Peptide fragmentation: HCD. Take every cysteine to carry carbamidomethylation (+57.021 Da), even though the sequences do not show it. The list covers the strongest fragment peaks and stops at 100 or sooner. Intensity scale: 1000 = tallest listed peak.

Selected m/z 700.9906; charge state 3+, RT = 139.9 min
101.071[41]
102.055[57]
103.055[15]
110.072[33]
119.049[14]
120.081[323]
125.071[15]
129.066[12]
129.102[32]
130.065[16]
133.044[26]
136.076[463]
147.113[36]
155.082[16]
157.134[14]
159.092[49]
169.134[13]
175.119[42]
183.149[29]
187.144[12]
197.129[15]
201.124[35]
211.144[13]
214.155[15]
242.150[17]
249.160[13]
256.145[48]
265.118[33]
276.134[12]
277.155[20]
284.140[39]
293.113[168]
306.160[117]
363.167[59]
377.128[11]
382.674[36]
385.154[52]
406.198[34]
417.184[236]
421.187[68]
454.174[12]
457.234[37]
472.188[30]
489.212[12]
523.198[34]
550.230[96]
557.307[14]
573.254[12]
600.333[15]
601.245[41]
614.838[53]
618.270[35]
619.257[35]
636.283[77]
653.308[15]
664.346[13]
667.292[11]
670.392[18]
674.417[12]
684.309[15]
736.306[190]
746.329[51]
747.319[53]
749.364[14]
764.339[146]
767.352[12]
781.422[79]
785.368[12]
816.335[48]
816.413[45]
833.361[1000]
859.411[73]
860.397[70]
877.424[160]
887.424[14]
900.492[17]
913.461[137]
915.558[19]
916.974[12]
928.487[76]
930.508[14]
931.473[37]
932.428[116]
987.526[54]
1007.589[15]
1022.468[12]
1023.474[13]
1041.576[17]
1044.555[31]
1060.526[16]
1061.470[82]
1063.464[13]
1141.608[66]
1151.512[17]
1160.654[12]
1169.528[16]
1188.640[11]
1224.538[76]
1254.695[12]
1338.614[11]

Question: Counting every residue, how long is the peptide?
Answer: 16 residues.

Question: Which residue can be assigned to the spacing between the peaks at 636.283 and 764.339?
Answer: A gap of 128.056 fits glutamine (Q), residue mass 128.059.

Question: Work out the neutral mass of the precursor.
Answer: Mass (neutral) 2099.950 Da, computed as (m/z − 1.00728) × 3.

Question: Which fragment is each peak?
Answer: 306.160: y2 | 421.187: y3 | 550.230: y4 | 736.306: y5 | 833.361: y6 | 417.184: y6^2 | 932.428: y7 | 1061.470: y8 | 1224.538: y9 | 242.150: b2 | 489.212: b4 | 636.283: b5 | 764.339: b6 | 877.424: b7 | 1169.528: b9 | 816.335: y6-NH3 | 385.154: b3-NH3 | 472.188: b4-NH3 | 618.270: b5-H2O | 619.257: b5-NH3 | 746.329: b6-H2O | 747.319: b6-NH3 | 859.411: b7-H2O | 860.397: b7-NH3 | 1022.468: b8-H2O | 1151.512: b9-H2O | 101.071: a1 | 214.155: a2 | 169.134: VP-CO internal | 197.129: VP internal | 249.160: IY-CO internal | 256.145: PW-CO internal | 265.118: YE-CO internal | 276.134: FQ internal | 277.155: IY internal | 284.140: PW internal | 293.113: YE internal | 363.167: SFQ internal | 406.198: IYE internal | 523.198: CSFQ internal | 684.309: PWEDR internal | 102.055: imm(E) | 120.081: imm(F) | 133.044: imm(C(cam)) | 136.076: imm(Y) | 159.092: imm(W) | 1023.474: b8-H2O M+1

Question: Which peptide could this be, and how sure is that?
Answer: QLCSFQIYEVPWEDRM (very high, 99%)

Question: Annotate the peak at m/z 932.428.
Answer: m/z 932.428: y7, the last 7 residues (VPWEDRM), charge 1+.

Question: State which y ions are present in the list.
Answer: y2, y3, y4, y5, y6, y7, y8 and y9.